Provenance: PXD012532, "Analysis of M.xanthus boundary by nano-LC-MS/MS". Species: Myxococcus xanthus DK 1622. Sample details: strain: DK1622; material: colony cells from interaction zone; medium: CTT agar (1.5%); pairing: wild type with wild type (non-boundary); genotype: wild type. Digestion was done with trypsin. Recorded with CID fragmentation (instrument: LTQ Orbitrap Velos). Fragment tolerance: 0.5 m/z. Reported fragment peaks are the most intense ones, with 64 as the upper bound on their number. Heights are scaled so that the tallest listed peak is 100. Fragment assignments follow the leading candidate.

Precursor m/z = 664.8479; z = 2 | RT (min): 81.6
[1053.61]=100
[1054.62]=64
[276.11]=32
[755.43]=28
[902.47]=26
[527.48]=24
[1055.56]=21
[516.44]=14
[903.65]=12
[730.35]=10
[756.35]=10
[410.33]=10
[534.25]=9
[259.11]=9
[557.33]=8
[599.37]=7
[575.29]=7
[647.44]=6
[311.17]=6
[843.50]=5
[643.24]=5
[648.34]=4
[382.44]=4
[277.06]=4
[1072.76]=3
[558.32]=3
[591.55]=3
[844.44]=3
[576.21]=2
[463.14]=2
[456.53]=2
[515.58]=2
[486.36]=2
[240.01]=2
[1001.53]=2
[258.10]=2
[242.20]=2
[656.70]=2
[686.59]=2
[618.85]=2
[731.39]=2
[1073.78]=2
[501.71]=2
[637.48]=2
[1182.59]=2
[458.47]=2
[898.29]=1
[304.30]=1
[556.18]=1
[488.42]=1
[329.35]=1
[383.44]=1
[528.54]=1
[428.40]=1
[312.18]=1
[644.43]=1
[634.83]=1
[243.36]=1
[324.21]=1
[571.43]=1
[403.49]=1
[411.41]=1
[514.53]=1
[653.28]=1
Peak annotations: y9 at 1053.61, y9 isotope at 1054.62, b2 at 276.11, y9^2 at 527.48, y6 at 730.35, b2-NH3 at 259.11, b5 at 599.37, y7 at 843.50, y5 at 643.24, y10^2 at 591.55, b4 at 486.36, y6 isotope at 731.39, y5 isotope at 644.43
Ranking:
- FQPLISGEYFK (prob. 99%)
Explained intensity: 53% | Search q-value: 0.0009 | Protein match: Porin (MXAN_5855, Q1D031) | Residues: 320-330 | Protein's organism: Myxococcus xanthus | Residues whose order the peaks leave open: P3-L4, G7-K11